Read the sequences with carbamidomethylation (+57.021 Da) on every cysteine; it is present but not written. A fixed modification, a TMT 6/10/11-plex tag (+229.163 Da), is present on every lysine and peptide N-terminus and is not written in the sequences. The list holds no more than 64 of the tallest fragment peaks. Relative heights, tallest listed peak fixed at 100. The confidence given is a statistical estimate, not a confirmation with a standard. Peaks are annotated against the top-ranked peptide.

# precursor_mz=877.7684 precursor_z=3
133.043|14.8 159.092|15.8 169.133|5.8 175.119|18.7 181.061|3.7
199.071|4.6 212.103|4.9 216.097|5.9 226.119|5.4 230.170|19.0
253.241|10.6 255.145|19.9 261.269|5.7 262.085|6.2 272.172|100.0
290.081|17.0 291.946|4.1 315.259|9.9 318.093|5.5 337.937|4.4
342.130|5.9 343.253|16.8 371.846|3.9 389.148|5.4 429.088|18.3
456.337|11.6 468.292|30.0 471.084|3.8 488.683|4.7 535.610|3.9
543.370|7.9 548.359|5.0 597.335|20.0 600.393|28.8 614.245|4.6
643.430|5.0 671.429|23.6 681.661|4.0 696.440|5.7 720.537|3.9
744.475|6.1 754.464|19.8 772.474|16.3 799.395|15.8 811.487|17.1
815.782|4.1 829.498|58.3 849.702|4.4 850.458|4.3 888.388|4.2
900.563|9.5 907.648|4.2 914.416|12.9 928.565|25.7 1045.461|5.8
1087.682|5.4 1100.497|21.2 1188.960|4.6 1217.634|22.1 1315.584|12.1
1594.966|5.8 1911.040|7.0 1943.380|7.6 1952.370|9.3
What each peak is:
- y1+, 175.119
- y2+, 272.172
- y4+, 468.292
- y5+, 597.335
- y7+, 799.395
- y8+, 914.416
- y9+, 1100.497
- y11+, 1315.584
- b1+, 343.253
- b2+, 456.337
- b3+, 543.370
- b4+, 600.393
- b5+, 671.429
- b6+, 772.474
- b7+, 829.498
- b8+, 928.565
- b10+, 1217.634
- y2-NH3+, 255.145
- b6-H2O+, 754.464
- b7-H2O+, 811.487
- a1+, 315.259
- a5+, 643.430
- SQ internal, 216.097
- CE-CO internal, 262.085
- CE internal, 290.081
- DSD internal, 318.093
- DEP internal, 342.130
- VCE internal, 389.148
- imm C(cam), 133.043
- imm W, 159.092
- cleaved tag, 230.170
Likeliest peptide: ILSGATGVCEVSQWDSDEPVPR (prob. 0.99)
Precursor mass error: -0.6 ppm; Matched intensity: 76%; Protein match: Glyoxylate reductase/hydroxypyruvate reductase (A0A3Q2E2E1); Protein positions: 23-44; Measured neutral mass: 2630.283 Da

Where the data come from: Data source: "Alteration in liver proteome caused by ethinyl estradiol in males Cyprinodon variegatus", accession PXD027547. The biological material was derived from Cyprinodon variegatus. Recorded for this sample: run type: fraction series; material: liver; sex: male; TMT mix: 5 ethinyl estradiol 100 ng/L pools and 5 solvent control (DMSO) pools; time: 7 days exposure. Digest: trypsin. Instrument: LTQ Orbitrap Elite.